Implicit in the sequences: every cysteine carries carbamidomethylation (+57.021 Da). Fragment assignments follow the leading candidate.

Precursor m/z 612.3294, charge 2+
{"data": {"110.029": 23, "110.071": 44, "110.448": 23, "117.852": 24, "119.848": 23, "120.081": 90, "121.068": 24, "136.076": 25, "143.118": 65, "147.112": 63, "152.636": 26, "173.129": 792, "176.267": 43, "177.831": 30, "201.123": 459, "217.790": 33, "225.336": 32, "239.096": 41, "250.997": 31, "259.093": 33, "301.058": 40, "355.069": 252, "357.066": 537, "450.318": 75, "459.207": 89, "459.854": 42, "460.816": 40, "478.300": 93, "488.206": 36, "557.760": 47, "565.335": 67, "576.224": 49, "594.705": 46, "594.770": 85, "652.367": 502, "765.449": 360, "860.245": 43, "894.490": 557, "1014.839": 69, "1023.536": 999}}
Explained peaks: y(1) at 147.112, y(4) at 478.300, y(5) at 565.335, y(6) at 652.367, y(7) at 765.449, y(8) at 894.490, y(9) at 1023.536, b(2) at 201.123, b(4) at 459.207, a(2) at 173.129, EE internal at 259.093, immonium F at 120.081
Candidate: SLEELSSAIFK - secure
Calculated mass: 1222.6445 Da; Mass error: -0.2 ppm; Explained intensity: 69%; Bond coverage: 7 of 10; Measured neutral mass: 1222.644 Da; Specificity: one end was not made by the enzyme; Order not fixed by the main ion series: S1-L2, A8-F10

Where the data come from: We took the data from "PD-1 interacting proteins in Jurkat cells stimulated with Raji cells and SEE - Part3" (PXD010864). Organism of origin: Homo sapiens. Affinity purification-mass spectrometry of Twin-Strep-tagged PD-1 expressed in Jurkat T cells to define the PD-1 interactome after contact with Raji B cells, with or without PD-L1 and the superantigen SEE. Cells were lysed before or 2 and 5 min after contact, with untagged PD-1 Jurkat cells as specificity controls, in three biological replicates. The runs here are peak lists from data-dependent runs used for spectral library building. Conditions of this sample: strain: Jurkat T cells with Raji B cells; material: cell lysate; extract: Strep-Tactin affinity purification of PD-1 complexes. The sample was digested using trypsin. MS used: Orbitrap Fusion Lumos. Processing: isotope clusters collapsed and converted to charge 1; other peaks left as measured.